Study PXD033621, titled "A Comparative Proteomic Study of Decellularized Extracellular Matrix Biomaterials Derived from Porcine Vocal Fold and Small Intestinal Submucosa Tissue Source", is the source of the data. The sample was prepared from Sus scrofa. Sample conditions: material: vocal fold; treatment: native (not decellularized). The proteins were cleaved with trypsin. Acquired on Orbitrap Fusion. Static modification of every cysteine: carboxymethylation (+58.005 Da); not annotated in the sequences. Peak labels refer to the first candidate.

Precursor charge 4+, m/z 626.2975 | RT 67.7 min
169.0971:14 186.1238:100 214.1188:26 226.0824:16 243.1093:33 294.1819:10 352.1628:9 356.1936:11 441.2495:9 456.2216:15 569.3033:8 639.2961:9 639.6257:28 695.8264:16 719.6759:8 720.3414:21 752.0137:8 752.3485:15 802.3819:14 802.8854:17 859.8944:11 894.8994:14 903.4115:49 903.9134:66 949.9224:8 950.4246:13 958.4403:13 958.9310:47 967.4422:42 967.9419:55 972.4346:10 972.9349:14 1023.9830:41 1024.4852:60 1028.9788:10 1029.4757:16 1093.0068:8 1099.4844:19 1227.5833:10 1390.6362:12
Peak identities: a_2 186.12; b_2 214.12; internal NQ 243.11; y_2 294.18; internal NQI 356.19; y_3 441.25; b_4 456.22; b_5 569.30; y_10++ 695.83; y_12++ 802.38; y_12++ M+1 802.89; y_13++ 859.89; y_14-NH3++ 894.90; y_14++ 903.41; y_14++ M+1 903.91; y_15-H2O++ 958.44; y_15-NH3++ 958.93; y_15++ 967.44; y_15++ M+1 967.94; y_16++ 1023.98; y_16++ M+1 1024.49; y_8 1099.48; y_9 1227.58; y_10 1390.64
Top candidate: NVNQIQSDNVYKDEYNHFFK
Conf.: 99%
Chemical formula: C112H160N30O36 | Monoisotopic mass: 2501.1612 Da | Mass error: -0.1 ppm | Share of listed intensity explained: 77% | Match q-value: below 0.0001 | Order not shown by the fragments: N1-V2, N3-Q4, N9-V10, D13-H17, F19-K20